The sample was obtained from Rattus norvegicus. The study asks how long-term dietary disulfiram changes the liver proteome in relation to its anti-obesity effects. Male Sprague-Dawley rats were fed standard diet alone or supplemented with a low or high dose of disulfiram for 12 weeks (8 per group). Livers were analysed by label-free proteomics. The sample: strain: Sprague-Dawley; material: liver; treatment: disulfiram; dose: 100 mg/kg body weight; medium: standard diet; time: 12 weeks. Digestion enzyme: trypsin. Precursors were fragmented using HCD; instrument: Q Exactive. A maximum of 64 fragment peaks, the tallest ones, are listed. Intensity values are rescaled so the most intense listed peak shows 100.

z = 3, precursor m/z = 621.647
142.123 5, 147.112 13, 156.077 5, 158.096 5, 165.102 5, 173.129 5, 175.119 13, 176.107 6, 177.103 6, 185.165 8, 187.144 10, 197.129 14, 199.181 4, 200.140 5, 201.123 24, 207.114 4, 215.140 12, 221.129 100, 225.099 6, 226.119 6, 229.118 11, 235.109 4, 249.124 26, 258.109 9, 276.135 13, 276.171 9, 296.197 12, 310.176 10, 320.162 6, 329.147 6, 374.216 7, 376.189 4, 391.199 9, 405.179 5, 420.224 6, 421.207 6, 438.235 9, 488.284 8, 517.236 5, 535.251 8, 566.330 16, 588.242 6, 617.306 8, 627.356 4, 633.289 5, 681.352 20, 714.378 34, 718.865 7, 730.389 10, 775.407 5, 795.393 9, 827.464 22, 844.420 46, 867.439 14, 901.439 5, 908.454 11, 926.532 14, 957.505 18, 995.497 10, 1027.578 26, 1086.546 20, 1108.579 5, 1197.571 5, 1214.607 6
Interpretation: TFAYTN(+0.98)HTVLPEALER
Confidence in the match: very likely
Close rivals: none
Molecular formula: C84H127N21O27
Theoretical neutral mass: 1861.9210 Da
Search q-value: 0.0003
Protein's organism: Rattus norvegicus
Observed mass: 1861.919 Da
Residues the ladder does not order: T1-F2, Y4-H7, P11-E12, A13-E15
Annotation:
175.119	y1
221.129	a2
249.124	b2
320.162	b3
488.284	y4
714.378	y6
827.464	y7
926.532	y8
1027.578	y9